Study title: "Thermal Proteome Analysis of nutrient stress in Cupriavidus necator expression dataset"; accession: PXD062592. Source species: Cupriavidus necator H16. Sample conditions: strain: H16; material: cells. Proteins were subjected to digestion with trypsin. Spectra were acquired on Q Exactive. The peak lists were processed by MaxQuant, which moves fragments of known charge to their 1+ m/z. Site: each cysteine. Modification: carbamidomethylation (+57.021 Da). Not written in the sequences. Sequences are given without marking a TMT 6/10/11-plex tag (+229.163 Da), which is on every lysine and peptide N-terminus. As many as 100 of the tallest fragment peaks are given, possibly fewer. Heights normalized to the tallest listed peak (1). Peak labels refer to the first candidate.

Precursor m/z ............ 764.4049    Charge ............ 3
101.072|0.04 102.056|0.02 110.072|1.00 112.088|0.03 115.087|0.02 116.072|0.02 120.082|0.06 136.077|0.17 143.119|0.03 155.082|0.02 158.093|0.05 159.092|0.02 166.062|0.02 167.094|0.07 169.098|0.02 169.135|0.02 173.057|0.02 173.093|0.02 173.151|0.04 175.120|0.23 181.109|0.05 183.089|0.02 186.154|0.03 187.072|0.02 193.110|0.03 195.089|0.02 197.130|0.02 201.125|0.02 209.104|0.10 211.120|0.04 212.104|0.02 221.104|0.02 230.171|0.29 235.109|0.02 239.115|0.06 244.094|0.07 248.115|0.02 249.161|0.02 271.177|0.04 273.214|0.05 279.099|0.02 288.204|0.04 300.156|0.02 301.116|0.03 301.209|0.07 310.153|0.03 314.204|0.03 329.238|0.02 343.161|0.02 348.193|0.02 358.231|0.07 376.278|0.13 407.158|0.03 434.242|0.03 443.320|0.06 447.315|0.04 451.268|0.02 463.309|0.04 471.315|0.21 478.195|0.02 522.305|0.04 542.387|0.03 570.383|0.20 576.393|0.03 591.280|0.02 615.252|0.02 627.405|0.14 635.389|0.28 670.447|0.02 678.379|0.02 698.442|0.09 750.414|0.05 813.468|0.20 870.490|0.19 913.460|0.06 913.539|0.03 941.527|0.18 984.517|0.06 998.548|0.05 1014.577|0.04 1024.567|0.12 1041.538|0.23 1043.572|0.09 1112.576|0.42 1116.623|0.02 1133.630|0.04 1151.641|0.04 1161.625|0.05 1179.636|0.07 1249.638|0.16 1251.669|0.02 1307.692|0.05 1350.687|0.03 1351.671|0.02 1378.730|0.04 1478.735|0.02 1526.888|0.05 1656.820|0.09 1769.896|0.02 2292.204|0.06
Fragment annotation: 175.12 = y1 +R | 288.20 = y2 +L | 451.27 = y3 +Y | 522.31 = y4 +A | 635.39 = y5 +I | 750.41 = y6 +D | 984.52 = y8 +AY | 1041.54 = y9 +G | 1112.58 = y10 +A | 1249.64 = y11 +H | 1350.69 = y12 +T | 1478.74 = y14 +GA | 301.21 = b1 +A | 358.23 = b2 +G | 471.32 = b3 +L | 570.38 = b4 +V | 627.41 = b5 +G | 698.44 = b6 +A | 813.47 = b7 +D | 870.49 = b8 +G | 941.53 = b9 +A | 1179.64 = b11 +TH | 1307.69 = b13 +AG | 1378.73 = b14 +A | 1656.82 = b16 +YD | 1769.90 = b17 +I | 158.09 = y1-NH3 | 271.18 = y2-NH3 | 434.24 = y3-NH3 | 1024.57 = b10-H2O | 1161.63 = b11-H2O | 273.21 = a1 | 443.32 = a3 | 542.39 = a4 | 670.45 = a6 | 913.54 = a9 | 1151.64 = a11 | 155.08 = int. AT-H2O | 173.06 = int. DG | 173.09 = int. AT | 181.11 = int. HA-CO | 187.07 = int. AD | 209.10 = int. HA | 211.12 = int. TH-CO | 221.10 = int. TH-H2O | 235.11 = int. AY | 239.12 = int. TH | 244.09 = int. GAD | 279.10 = int. YD | 300.16 = int. DIA | 301.12 = int. GADG | 310.15 = int. ATH | 343.16 = int. VGAD | 348.19 = int. IAY | 407.16 = int. GAYD | 110.07 = immonium H | 112.09 = immonium R-NH3 | 136.08 = immonium Y | 230.17 = tag ion
First choice: AGLVGADGATHAGAYDIAYLR
Probability: 99%
Formula: C99[13C]4H160N27[15N]O31; Monoisotopic mass: 2290.1909 Da; Explained intensity: 81%; Stretches of unproven order: none